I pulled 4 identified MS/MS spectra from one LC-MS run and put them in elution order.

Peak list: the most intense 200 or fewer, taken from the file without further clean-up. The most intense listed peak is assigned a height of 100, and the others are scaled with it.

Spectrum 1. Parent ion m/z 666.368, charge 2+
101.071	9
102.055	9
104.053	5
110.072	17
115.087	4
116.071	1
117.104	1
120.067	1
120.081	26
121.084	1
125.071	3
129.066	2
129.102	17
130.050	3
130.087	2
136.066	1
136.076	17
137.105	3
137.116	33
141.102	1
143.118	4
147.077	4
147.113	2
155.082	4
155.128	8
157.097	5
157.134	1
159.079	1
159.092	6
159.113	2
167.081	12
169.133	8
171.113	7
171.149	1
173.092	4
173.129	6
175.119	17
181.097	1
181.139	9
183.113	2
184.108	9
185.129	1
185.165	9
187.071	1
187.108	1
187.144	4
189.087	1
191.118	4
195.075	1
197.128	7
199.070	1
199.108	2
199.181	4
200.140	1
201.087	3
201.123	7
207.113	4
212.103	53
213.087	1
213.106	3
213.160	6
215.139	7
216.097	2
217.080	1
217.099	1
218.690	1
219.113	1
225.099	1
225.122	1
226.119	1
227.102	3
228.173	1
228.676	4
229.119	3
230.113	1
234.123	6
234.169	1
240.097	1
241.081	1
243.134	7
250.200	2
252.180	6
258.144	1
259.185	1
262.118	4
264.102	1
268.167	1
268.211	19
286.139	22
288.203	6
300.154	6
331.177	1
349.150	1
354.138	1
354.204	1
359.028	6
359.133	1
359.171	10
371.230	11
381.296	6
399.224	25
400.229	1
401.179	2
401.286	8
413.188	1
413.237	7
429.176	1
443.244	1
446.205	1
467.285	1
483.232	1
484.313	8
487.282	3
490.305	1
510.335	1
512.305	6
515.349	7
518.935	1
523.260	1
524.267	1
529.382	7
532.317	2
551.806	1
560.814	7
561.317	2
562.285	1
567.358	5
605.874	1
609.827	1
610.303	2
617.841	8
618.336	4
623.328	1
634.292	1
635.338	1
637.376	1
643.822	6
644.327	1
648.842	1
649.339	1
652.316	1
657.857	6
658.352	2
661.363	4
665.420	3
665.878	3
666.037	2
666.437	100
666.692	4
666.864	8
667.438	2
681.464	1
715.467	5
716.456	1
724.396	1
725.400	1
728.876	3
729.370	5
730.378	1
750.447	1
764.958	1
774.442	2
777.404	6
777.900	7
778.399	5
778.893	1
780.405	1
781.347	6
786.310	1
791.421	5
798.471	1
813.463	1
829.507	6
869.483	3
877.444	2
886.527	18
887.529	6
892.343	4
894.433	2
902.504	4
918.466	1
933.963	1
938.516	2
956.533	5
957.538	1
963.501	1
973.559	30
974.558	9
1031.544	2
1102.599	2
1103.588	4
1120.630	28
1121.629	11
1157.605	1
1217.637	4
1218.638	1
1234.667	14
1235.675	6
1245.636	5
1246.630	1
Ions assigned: F immonium 120.08 | F immonium iso1 121.08 | W immonium 159.09 | y1+ 175.12 | a2+ 184.11 | b2-NH3+ 195.08 | b2+ 212.10 | b2+ iso1 213.11 | y2+ 288.20 | a3+ 331.18 | NFS internal 349.15 | b3+ 359.17 | y3+ 401.29 | b4-NH3+ 429.18 | b4+ 446.21 | y8++ 487.28 | y4+ 529.38 | y9-H2O++ 551.81 | y9++ 560.81 | y9++ iso1 561.32 | y10++ 617.84 | prec-NH3++ 657.86 | y5+ 715.47 | y6+ 829.51 | y7+ 886.53 | y7+ iso1 887.53 | y8-NH3+ 956.53 | y8-NH3+ iso1 957.54 | y8+ 973.56 | y8+ iso1 974.56 | y9-NH3+ 1103.59 | y9+ 1120.63 | y9+ iso1 1121.63 | b10+ 1157.61 | y10-NH3+ 1217.64 | y10-NH3+ iso1 1218.64 | y10+ 1234.67 | y10+ iso1 1235.68
Candidates:
1. PNFSGNWKIIR, 99%
Monoisotopic mass: 1330.7146 Da

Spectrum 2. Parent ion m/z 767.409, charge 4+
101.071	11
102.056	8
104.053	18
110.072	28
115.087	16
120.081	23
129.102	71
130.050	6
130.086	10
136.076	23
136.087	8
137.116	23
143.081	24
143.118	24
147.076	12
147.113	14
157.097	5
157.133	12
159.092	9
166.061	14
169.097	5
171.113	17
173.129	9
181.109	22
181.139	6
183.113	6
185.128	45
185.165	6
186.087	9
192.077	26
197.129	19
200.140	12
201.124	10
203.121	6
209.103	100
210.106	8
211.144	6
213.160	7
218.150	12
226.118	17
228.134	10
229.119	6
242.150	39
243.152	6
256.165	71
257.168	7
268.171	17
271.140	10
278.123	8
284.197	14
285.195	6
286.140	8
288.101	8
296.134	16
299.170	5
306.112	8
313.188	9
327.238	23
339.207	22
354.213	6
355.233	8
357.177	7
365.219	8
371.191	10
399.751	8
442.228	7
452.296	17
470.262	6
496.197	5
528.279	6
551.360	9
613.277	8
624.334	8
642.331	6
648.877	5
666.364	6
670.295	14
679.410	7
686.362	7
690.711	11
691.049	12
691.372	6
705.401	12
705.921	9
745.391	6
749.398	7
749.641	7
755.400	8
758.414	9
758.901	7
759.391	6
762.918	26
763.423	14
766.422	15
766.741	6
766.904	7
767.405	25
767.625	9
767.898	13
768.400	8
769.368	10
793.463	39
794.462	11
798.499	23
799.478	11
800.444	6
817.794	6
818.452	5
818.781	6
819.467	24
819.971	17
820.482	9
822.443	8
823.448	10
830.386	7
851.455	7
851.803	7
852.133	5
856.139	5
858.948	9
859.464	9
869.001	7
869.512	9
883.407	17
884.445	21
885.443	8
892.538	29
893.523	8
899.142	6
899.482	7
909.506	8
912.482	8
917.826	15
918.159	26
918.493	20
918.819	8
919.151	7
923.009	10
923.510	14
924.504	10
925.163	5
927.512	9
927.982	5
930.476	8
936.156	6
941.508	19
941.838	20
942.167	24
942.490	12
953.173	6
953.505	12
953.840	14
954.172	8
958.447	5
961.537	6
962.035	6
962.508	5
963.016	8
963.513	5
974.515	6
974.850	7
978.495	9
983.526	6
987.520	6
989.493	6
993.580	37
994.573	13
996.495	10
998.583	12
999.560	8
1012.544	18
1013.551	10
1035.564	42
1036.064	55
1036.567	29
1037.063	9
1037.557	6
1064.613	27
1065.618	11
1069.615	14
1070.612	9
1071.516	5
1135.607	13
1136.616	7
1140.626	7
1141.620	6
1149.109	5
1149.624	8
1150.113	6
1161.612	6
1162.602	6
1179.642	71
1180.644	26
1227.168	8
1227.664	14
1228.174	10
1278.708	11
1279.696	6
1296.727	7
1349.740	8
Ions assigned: Q immonium 101.07 | E immonium 102.06 | M immonium 104.05 | H immonium 110.07 | F immonium 120.08 | y1-H2O+ 129.10 | y1-NH3+ 130.09 | Y immonium 136.08 | y1+ 147.11 | a2+ 181.11 | y3++ 183.11 | AGG internal 186.09 | y2-H2O+ 200.14 | y2-NH3+ 201.12 | b2+ 209.10 | b2+ iso1 210.11 | y2+ 218.15 | VGV internal 256.17 | VGV internal iso1 257.17 | GVN internal 271.14 | b3-H2O+ 278.12 | SSM-H2O internal 288.10 | b3+ 296.13 | SSM internal 306.11 | PQK internal 354.21 | ELN internal 357.18 | y3+ 365.22 | b5-H2O+ 496.20 | y4+ 528.28 | b6+ 613.28 | y5+ 642.33 | b7+ 670.30 | y18+++ 690.71 | y18+++ iso1 691.05 | y27++++ 749.40 | y6+ 755.40 | b16-NH3++ 759.39 | b8+ 769.37 | y22+++ 818.45 | y22+++ iso1 818.78 | y14++ 823.45 | y15++ 858.95 | b9+ 883.41 | y7+ 884.45 | y7+ iso1 885.44 | y16++ 923.01 | y16++ iso1 923.51 | y26+++ 953.17 | y26+++ iso1 953.51 | y26+++ iso2 953.84 | y26+++ iso3 954.17 | b10-H2O+ 978.50 | b10+ 996.50 | y8+ 1012.54 | y8+ iso1 1013.55 | y18++ 1035.56 | y18++ iso1 1036.06 | y18++ iso2 1036.57 | y18++ iso3 1037.06 | y9+ 1140.63 | y9+ iso1 1141.62 | y20++ 1149.11 | y22++ 1227.17 | y22++ iso1 1227.66 | y22++ iso2 1228.17
Candidates:
1. AHSSMVGVNLPQKAGGFLMKKELNYFAK as its M+1 isotope, 90%
Monoisotopic mass: 3064.5991 Da

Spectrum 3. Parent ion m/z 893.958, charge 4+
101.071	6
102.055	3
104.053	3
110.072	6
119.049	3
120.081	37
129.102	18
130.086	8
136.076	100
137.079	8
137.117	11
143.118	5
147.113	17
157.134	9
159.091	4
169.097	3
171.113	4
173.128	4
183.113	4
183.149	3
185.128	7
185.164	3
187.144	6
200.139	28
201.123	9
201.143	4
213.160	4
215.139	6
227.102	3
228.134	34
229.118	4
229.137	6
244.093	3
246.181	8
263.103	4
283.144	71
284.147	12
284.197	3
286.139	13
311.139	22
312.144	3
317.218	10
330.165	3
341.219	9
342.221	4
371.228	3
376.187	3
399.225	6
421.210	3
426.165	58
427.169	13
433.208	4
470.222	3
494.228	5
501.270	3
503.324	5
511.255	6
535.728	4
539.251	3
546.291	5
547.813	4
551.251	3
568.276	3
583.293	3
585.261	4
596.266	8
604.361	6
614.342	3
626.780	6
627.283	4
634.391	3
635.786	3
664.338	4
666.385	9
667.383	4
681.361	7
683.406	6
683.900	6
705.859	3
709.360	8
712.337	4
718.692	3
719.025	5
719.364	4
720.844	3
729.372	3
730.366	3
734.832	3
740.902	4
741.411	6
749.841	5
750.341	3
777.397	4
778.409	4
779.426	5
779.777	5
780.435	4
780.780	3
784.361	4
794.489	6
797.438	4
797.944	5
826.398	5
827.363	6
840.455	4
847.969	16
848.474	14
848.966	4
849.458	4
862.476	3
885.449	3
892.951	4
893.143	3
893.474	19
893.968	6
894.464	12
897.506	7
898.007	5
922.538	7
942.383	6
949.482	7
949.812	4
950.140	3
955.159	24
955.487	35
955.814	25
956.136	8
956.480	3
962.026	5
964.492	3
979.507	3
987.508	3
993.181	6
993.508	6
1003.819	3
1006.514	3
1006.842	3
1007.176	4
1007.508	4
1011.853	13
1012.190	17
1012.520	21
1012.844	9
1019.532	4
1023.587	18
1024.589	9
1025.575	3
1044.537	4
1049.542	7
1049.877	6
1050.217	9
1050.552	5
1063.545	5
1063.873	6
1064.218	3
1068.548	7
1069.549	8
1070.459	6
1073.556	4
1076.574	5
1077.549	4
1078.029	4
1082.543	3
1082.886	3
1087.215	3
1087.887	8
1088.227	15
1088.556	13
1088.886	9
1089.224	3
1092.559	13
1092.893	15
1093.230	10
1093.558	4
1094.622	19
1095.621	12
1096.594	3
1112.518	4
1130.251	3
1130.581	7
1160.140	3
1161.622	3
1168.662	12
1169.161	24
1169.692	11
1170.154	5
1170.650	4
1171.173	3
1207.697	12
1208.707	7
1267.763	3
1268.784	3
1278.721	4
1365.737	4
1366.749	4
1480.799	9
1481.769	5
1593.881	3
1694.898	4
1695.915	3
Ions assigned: Q immonium 101.07 | F immonium 120.08 | y1-H2O+ 129.10 | y1-NH3+ 130.09 | Y immonium 136.08 | Y immonium iso1 137.08 | LG-CO internal 143.12 | y1+ 147.11 | AL-CO internal 157.13 | LG internal 171.11 | VT-CO internal 173.13 | VT-H2O internal 183.11 | AL internal 185.13 | TI-CO internal 187.14 | QV-CO internal 200.14 | VT internal 201.12 | QV-CO internal iso1 201.14 | TI internal 215.14 | QV internal 228.13 | DL internal 229.12 | QV internal iso1 229.14 | DQ internal 244.09 | y2+ 246.18 | FD internal 263.10 | a2+ 283.14 | a2+ iso1 284.15 | LGL internal 284.20 | DLG internal 286.14 | b2+ 311.14 | b2+ iso1 312.14 | y3+ 317.22 | TID internal 330.17 | FDL internal 376.19 | DLGL internal 399.23 | YSVA internal 421.21 | b3+ 426.17 | b3+ iso1 427.17 | FDLG internal 433.21 | y5+ 503.32 | a4+ 511.26 | b4+ 539.25 | y10++ 547.81 | a5+ 568.28 | b5+ 596.27 | y11++ 604.36 | y6+ 666.39 | y6+ iso1 667.38 | a6+ 681.36 | b6+ 709.36 | PNRDQT internal 712.34 | y14++ 740.90 | y7+ 794.49 | y15++ 797.44 | y15++ iso1 797.94 | y16++ 847.97 | y16++ iso1 848.47 | y17++ 897.51 | y17++ iso1 898.01 | y8+ 922.54 | y26+++ 955.16 | y26+++ iso1 955.49 | y26+++ iso2 955.81 | y28+++ 1011.85 | y28+++ iso1 1012.19 | y28+++ iso2 1012.52 | y9+ 1023.59 | y9+ iso1 1024.59 | y29+++ 1049.54 | y29+++ iso1 1049.88 | y29+++ iso2 1050.22 | y29+++ iso3 1050.55 | y20++ 1076.57 | y30+++ 1087.89 | y30+++ iso1 1088.23 | y30+++ iso2 1088.56 | y30+++ iso3 1088.89 | y10+ 1094.62 | y10+ iso1 1095.62 | y11+ 1207.70 | y11+ iso1 1208.71 | y12+ 1278.72 | y14+ 1480.80 | y15+ 1593.88 | y16+ 1694.90 | y16+ iso1 1695.92
Candidates:
1. YFDLGLPNRDQTDDQVTIDSALATQKYSVAVK as its M+1 isotope, 85%
Monoisotopic mass: 3570.7842 Da

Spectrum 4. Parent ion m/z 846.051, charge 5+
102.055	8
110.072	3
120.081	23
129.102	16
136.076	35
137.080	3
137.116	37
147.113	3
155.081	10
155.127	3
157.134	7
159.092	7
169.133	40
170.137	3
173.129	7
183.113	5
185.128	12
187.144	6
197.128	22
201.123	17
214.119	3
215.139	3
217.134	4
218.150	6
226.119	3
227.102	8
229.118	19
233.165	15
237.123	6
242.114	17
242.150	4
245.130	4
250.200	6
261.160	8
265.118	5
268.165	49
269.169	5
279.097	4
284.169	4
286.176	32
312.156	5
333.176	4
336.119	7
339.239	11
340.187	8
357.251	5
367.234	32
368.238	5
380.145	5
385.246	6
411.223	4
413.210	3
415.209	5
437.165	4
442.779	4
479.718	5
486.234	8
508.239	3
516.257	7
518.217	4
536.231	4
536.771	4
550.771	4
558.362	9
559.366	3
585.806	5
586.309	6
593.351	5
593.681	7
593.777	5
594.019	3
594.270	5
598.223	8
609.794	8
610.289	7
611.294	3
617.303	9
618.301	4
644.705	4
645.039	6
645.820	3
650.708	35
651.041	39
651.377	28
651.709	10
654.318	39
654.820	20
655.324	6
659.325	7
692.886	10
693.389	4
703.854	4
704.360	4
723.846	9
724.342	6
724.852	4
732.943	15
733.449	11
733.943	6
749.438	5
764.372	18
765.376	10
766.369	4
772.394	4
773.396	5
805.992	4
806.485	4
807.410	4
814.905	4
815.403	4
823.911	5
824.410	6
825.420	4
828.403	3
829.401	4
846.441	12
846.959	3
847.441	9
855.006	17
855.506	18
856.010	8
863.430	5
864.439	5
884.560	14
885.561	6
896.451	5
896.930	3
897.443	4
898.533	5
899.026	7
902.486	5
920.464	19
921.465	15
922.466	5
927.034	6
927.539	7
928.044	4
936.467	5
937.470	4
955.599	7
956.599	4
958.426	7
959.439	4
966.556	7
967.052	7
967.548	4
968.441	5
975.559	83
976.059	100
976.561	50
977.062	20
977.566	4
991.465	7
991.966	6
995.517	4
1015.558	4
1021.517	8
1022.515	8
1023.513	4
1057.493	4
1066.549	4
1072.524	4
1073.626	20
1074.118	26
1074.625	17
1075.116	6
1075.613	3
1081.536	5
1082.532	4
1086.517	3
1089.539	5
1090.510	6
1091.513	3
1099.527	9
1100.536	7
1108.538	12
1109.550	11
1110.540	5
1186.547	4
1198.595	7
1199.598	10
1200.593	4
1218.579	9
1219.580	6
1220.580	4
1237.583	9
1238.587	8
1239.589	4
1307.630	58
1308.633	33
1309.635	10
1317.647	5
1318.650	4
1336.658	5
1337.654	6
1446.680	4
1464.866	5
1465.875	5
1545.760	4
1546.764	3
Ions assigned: E immonium 102.06 | F immonium 120.08 | y1-H2O+ 129.10 | Y immonium 136.08 | Y immonium iso1 137.08 | y1+ 147.11 | a2+ 233.17 | PGS internal 242.11 | AVA internal 242.15 | b2+ 261.16 | VAP internal 268.17 | VAP internal iso1 269.17 | YDG internal 336.12 | PLE internal 340.19 | y3-NH3+ 357.25 | TYD internal 380.15 | y7-H2O++ 385.25 | PLEA internal 411.22 | b7++ 415.21 | TYDG internal 437.17 | y8++ 442.78 | PGSPF internal 486.23 | y5+ 558.36 | y5+ iso1 559.37 | b10++ 609.79 | y19+++ 650.71 | y19+++ iso1 651.04 | y19+++ iso2 651.38 | y19+++ iso3 651.71 | b11++ 659.33 | b12++ 723.85 | b12++ iso1 724.34 | y14++ 732.94 | y14++ iso1 733.45 | b13-H2O++ 764.37 | b6+ 772.39 | b13++ 773.40 | b14-H2O++ 814.91 | b14-NH3++ 815.40 | b14++ 823.91 | b14++ iso1 824.41 | y16++ 855.01 | y16++ iso1 855.51 | y16++ iso2 856.01 | y8+ 884.56 | y8+ iso1 885.56 | b15-NH3++ 896.93 | y17++ 898.53 | y18++ 927.03 | y18++ iso1 927.54 | y18++ iso2 928.04 | y9+ 955.60 | y9+ iso1 956.60 | y19-H2O++ 966.56 | y19-H2O++ iso1 967.05 | y19-H2O++ iso2 967.55 | y19++ 975.56 | y19++ iso1 976.06 | y19++ iso2 976.56 | y19++ iso3 977.06 | b17++ 991.47 | b17++ iso1 991.97 | b9-NH3+ 1072.52 | y21++ 1073.63 | b9+ 1089.54 | b10+ 1218.58 | b10+ iso1 1219.58 | b10+ iso2 1220.58 | b11+ 1317.65 | b11+ iso1 1318.65 | b12+ 1446.68 | y14+ 1464.87 | y14+ iso1 1465.88 | b13+ 1545.76 | b13+ iso1 1546.76
Candidates:
1. FLPREEGPYEVEVTYDGVPVPGSPFPLEAVAPTKPSKVK, 90%
Monoisotopic mass: 4225.1987 Da

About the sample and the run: Sample species: Homo sapiens. SILAC-labelled cell lysates mixed, limited proteolysis with proteinase K followed by trypsin (double digestion) or trypsin only (single digestion); bottom-up LC-MS/MS on a Q Exactive, three technical injections per biological replicate. Sample details: strain: MCF-7; material: cell lysate; method: SILAC, Q Exactive; silac pair: MCF-7 vs MCF-7 control. The peptides result from digestion with trypsin. Dissociation method: HCD.